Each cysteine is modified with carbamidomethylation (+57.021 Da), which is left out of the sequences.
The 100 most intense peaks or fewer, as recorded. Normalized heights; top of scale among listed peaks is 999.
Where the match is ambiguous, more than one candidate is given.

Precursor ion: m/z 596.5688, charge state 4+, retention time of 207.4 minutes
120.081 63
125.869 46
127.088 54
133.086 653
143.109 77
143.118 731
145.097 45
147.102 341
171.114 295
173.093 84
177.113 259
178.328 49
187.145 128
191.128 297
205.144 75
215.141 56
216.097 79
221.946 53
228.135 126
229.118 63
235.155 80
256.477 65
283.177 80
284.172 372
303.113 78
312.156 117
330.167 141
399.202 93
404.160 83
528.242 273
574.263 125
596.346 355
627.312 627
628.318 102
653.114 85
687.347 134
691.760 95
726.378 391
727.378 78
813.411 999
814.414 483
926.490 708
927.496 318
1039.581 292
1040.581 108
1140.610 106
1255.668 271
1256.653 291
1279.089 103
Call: (carb)-AVTAMGILNTIDTLLSVVEDHK
ID confidence: 99%
Runners-up: none in contention
Modifications: carbamylation on the N-terminus
Elemental formula: C103H175N27O35S
Calculated monoisotopic mass: 2382.2465 Da
Share of listed intensity explained: 69%
Backbone bonds with an ion: 12 of 21
From protein: Importin-7 (IPO7, O95373)
Location: 605-626
Observed mass: 2382.246 Da
Residues the ladder does not order: A1-G6, L8-I11, H21-K22
What each peak is:
mz,ion
284.172,y2
399.202,y3
528.242,y4
627.312,y5
726.378,y6
813.411,y7
926.490,y8
1039.581,y9
1140.610,y10
1255.668,y11
574.263,b6
687.347,b7
143.118,internal GI-CO
145.097,internal TA-CO
171.114,internal GI
173.093,internal TA
187.145,internal TI-CO
215.141,internal TI
216.097,internal NT
228.135,internal LN
229.118,internal ID
312.156,internal TID-H2O
330.167,internal TID
628.318,y5 M+1
727.378,y6 M+1
814.414,y7 M+1
927.496,y8 M+1
1040.581,y9 M+1

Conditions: The biological material was derived from Homo sapiens. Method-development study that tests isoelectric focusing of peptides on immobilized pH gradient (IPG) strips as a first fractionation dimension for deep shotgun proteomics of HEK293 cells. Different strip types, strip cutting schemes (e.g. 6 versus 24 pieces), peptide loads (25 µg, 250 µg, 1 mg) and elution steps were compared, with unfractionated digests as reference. Experimental condition: run type: fraction series; strain: HEK293; material: cells; dose: 250 µg peptide; fraction: 02. Protease: trypsin. Peptide fragmentation: HCD.